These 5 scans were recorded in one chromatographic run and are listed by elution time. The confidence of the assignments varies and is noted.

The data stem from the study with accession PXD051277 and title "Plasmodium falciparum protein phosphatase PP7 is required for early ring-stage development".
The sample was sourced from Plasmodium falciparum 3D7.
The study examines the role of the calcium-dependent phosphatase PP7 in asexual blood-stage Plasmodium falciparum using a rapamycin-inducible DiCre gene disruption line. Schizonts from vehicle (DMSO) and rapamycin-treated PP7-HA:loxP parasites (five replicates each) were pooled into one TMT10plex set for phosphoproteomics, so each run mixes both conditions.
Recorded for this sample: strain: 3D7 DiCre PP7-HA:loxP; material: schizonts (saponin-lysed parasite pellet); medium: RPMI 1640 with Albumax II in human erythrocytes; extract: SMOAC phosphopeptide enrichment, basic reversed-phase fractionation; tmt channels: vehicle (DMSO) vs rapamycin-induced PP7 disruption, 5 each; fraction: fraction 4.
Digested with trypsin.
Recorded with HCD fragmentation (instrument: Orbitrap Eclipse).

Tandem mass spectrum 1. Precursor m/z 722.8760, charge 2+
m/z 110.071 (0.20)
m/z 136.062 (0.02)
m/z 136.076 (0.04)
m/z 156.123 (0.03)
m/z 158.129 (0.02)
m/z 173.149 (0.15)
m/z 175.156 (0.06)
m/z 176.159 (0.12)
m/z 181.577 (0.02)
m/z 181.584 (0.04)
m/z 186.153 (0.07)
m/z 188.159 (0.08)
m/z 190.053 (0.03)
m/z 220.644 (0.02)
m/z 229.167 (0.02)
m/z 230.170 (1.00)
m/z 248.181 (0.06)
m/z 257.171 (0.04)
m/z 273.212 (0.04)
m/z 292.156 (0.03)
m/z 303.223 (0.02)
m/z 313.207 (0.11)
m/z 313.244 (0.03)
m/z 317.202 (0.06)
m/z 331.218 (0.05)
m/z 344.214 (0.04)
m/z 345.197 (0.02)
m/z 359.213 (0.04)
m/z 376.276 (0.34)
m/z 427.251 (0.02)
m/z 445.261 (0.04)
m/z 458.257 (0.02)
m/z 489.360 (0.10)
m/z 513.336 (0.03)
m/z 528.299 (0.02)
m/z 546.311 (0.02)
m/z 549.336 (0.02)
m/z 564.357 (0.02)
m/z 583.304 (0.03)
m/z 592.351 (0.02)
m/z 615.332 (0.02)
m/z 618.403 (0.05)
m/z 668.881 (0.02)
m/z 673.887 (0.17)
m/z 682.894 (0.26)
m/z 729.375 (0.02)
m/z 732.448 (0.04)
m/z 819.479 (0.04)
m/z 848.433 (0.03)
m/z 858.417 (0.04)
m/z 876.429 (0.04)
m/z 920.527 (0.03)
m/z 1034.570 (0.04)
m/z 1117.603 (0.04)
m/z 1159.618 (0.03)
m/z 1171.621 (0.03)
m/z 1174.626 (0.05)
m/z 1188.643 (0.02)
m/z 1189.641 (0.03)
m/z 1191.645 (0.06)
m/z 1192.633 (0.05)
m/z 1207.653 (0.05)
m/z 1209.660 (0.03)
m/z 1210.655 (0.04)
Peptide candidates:
* (+229.16)-TNT(+79.97)SNELK(+229.16) [very weak]
* (+229.16)-T(+79.97)NTSNELK(+229.16) [very weak]
* (+229.16)-TNTS(+79.97)NELK(+229.16) [very weak]
Too few site-determining ions to place the modification firmly.
Peak annotations under the best match: 376.276 (y1) | 489.360 (y2) | 618.403 (y3) | 732.448 (y4) | 819.479 (y5) | 331.218 (b1) | 445.261 (b2) | 427.251 (b2-H2O) | 528.299 (b3-H3PO4) | 615.332 (b4-H3PO4) | 729.375 (b5-H3PO4) | 858.417 (b6-H3PO4) | 303.223 (a1) | 673.887 (precursor-H3PO4(2+)) | 230.170 (intact tag)

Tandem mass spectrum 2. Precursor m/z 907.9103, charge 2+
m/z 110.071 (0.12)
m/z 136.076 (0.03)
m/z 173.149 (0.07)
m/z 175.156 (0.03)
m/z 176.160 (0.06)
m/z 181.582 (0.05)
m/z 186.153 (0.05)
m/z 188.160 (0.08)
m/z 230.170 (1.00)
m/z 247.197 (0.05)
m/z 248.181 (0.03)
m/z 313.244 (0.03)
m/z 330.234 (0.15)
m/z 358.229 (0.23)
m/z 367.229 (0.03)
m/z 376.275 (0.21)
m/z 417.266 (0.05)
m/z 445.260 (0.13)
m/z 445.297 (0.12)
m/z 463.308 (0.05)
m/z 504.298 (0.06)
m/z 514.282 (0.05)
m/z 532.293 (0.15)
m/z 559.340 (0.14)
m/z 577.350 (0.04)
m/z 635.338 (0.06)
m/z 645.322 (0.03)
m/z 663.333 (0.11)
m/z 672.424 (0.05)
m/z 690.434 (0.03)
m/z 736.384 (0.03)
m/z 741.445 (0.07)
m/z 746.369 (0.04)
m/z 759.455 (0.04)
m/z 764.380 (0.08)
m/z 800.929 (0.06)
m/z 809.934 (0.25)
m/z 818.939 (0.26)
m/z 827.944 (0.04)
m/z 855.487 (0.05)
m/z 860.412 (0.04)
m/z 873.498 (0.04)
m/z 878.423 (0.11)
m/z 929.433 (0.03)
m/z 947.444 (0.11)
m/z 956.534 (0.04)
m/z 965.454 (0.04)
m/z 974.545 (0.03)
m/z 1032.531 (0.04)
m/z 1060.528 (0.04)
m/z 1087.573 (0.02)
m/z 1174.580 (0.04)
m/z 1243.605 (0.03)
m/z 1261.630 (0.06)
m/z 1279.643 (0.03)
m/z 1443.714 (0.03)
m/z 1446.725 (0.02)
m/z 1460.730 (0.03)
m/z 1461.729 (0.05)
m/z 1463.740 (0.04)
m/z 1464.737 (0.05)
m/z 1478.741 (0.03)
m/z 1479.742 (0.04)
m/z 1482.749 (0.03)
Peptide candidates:
* (+229.16)-QSSMT(+79.97)NSINS(+79.97)K(+229.16) [weak]
* (+229.16)-QSSMTNS(+79.97)INS(+79.97)K(+229.16) [weak]
Too few site-determining ions to place the modification firmly.
Peak annotations under the best match: 376.275 (y1) | 358.229 (b1) | 445.260 (b2) | 532.293 (b3) | 663.333 (b4) | 445.297 (y2-H3PO4) | 559.340 (y3-H3PO4) | 672.424 (y4-H3PO4) | 759.455 (y5-H3PO4) | 873.498 (y6-H3PO4) | 514.282 (b3-H2O) | 645.322 (b4-H2O) | 746.369 (b5-H3PO4) | 860.412 (b6-H3PO4) | 947.444 (b7-H3PO4) | 1060.528 (b8-H3PO4) | 1174.580 (b9-H3PO4) | 330.234 (a1) | 417.266 (a2) | 504.298 (a3) | 635.338 (a4) | 230.170 (intact tag)

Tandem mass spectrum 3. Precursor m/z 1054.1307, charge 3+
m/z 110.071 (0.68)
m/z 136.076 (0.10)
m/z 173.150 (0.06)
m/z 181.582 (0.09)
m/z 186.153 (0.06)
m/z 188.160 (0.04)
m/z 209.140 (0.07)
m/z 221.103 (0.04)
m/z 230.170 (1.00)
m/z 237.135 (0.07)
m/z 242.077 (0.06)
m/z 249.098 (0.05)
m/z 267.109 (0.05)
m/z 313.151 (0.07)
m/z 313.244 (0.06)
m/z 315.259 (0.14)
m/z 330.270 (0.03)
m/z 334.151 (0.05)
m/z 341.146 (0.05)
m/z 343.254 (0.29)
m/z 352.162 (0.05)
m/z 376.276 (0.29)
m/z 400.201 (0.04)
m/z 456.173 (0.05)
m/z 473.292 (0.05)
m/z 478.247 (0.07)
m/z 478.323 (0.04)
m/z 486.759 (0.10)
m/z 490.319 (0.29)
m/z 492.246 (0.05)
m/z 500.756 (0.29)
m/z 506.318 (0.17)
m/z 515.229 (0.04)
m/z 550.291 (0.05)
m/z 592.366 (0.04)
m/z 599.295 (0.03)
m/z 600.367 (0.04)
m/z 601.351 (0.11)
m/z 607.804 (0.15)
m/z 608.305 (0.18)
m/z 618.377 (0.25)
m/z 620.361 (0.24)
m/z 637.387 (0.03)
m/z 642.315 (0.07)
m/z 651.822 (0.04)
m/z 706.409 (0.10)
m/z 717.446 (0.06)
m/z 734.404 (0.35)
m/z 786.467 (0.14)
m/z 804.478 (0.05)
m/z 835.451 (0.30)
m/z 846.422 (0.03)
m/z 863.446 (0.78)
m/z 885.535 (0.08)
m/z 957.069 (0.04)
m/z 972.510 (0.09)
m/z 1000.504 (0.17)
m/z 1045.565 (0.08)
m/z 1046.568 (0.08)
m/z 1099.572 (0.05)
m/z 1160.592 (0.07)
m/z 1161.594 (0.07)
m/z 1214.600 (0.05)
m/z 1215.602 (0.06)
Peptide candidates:
* (+229.16)-LYNNEHVDS(+79.97)YDSGVDC(+57.02)VS(+79.97)VQNK(+229.16) [strong]
* (+229.16)-LYNNEHVDSYDS(+79.97)GVDC(+57.02)VS(+79.97)VQNK(+229.16) [very weak]
* (+229.16)-LYNNEHVDSY(+79.97)DSGVDC(+57.02)VS(+79.97)VQNK(+229.16) [very weak]
Too few site-determining ions to place the modification firmly.
Peak annotations under the best match: 376.276 (y1) | 490.319 (y2) | 618.377 (y3) | 717.446 (y4) | 343.254 (b1) | 506.318 (b2) | 620.361 (b3) | 734.404 (b4) | 863.446 (b5) | 1000.504 (b6) | 500.756 (b6(2+)) | 1099.572 (b7) | 550.291 (b7(2+)) | 1214.600 (b8) | 607.804 (b8(2+)) | 473.292 (y2-NH3) | 600.367 (y3-H2O) | 601.351 (y3-NH3) | 786.467 (y5-H3PO4) | 885.535 (y6-H3PO4) | 1045.565 (y7-H3PO4) | 1160.592 (y8-H3PO4) | 846.422 (b5-NH3) | 492.246 (b6-NH3(2+)) | 599.295 (b8-NH3(2+)) | 642.315 (b9-H3PO4(2+)) | 315.259 (a1) | 478.323 (a2) | 592.366 (a3) | 706.409 (a4) | 835.451 (a5) | 972.510 (a6) | 209.140 (int(HV-CO)) | 237.135 (int(HV)) | 249.098 (int(EH-H2O)) | 267.109 (int(EH)) | 352.162 (int(HVD)) | 110.071 (imm H) | 136.076 (imm Y) | 230.170 (intact tag) | 608.305 (b8(2+) M+1) | 1046.568 (y7-H3PO4 M+1) | 1161.594 (y8-H3PO4 M+1) | 1215.602 (b8 M+1)

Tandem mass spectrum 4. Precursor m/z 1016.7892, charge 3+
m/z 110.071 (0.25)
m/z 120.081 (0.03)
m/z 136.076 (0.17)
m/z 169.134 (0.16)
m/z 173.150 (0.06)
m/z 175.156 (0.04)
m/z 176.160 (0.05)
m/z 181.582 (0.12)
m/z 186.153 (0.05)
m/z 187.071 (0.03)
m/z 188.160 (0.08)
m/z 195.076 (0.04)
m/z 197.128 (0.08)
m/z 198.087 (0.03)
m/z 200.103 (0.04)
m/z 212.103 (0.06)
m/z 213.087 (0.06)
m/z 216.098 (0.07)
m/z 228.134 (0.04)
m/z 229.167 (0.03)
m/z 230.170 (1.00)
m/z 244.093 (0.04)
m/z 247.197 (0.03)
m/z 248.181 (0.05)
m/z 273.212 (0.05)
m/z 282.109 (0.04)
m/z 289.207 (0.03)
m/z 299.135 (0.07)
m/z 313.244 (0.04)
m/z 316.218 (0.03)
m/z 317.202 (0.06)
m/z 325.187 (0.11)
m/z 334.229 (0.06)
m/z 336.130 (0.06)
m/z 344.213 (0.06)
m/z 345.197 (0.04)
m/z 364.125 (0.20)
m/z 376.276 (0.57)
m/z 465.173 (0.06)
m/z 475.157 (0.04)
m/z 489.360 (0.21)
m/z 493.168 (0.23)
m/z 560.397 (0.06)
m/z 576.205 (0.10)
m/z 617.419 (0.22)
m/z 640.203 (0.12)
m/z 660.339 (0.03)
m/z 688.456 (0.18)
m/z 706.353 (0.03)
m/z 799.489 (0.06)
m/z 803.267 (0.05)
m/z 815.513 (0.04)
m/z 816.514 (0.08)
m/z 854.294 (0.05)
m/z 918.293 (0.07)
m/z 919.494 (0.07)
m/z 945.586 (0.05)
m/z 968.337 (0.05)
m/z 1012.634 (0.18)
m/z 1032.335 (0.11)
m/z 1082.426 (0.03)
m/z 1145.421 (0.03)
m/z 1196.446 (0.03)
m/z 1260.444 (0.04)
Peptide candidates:
* (+42.01)-S(+79.97)DHEM(+15.99)YDNIDAGASQTYPVQAGAIK(+229.16) [very strong]
Peak annotations: 376.276 (y1) | 489.360 (y2) | 560.397 (y3) | 617.419 (y4) | 688.456 (y5) | 816.514 (y6) | 1012.634 (y8) | 799.489 (y6-NH3) | 364.125 (b3-H3PO4) | 493.168 (b4-H3PO4) | 640.203 (b5-H3PO4) | 803.267 (b6-H3PO4) | 918.293 (b7-H3PO4) | 1032.335 (b8-H3PO4) | 1145.421 (b9-H3PO4) | 1260.444 (b10-H3PO4) | 169.134 (int(PV-CO)) | 187.071 (int(DA)) | 197.128 (int(PV)) | 198.087 (int(SQ-H2O)) | 200.103 (int(QA)) | 216.098 (int(SQ)) | 228.134 (int(NI)) | 244.093 (int(DAG)) | 325.187 (int(PVQ)) | 110.071 (imm H) | 136.076 (imm Y) | 230.170 (intact tag)

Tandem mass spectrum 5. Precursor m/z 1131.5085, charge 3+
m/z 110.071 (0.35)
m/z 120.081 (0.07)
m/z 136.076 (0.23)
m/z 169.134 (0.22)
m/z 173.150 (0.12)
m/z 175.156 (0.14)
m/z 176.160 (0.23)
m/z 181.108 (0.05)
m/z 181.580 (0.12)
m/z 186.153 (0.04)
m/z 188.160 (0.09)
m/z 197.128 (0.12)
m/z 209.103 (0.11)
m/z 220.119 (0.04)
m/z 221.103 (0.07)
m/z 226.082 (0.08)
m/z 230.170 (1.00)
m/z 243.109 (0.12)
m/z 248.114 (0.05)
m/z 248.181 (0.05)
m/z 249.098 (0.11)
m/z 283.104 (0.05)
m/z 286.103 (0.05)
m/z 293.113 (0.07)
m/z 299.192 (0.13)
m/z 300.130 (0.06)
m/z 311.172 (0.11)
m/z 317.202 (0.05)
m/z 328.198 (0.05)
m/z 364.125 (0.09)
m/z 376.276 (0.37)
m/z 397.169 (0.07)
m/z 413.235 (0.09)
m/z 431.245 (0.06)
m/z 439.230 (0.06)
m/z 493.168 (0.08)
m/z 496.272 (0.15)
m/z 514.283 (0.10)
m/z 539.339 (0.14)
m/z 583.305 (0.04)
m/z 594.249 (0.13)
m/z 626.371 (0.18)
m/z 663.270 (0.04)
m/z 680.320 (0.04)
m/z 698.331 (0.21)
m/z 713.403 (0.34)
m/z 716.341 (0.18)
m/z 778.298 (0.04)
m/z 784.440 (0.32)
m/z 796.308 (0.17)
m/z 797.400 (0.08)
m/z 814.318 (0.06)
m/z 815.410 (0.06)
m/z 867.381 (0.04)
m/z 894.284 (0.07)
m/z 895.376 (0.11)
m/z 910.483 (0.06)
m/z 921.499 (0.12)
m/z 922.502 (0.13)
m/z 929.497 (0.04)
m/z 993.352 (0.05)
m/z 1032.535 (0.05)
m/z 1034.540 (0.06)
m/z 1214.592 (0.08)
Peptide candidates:
* (+229.16)-S(+79.97)NTSDVLS(+79.97)SEPVNQGFYEQHASSYK(+229.16) [very weak]
* (+229.16)-S(+79.97)NTS(+79.97)DVLSSEPVNQGFYEQHASSYK(+229.16) [very weak]
* (+229.16)-SNT(+79.97)SDVLS(+79.97)SEPVNQGFYEQHASSYK(+229.16) [very weak]
* (+229.16)-SNT(+79.97)S(+79.97)DVLSSEPVNQGFYEQHASSYK(+229.16) [very weak]
Too few site-determining ions to place the modification firmly.
Peak annotations under the best match: 376.276 (y1) | 539.339 (y2) | 626.371 (y3) | 713.403 (y4) | 784.440 (y5) | 921.499 (y6) | 397.169 (b1) | 814.318 (b5) | 1032.535 (y7-NH3) | 413.235 (b2-H3PO4) | 514.283 (b3-H3PO4) | 594.249 (b3-H2O) | 716.341 (b5-H3PO4) | 796.308 (b5-H2O) | 815.410 (b6-H3PO4) | 895.376 (b6-H2O) | 300.130 (int(NQG)) | 311.172 (int(PVN)) | 439.230 (int(PVNQ)) | 110.071 (imm H) | 120.081 (imm F) | 136.076 (imm Y) | 230.170 (intact tag) | 922.502 (y6 M+1)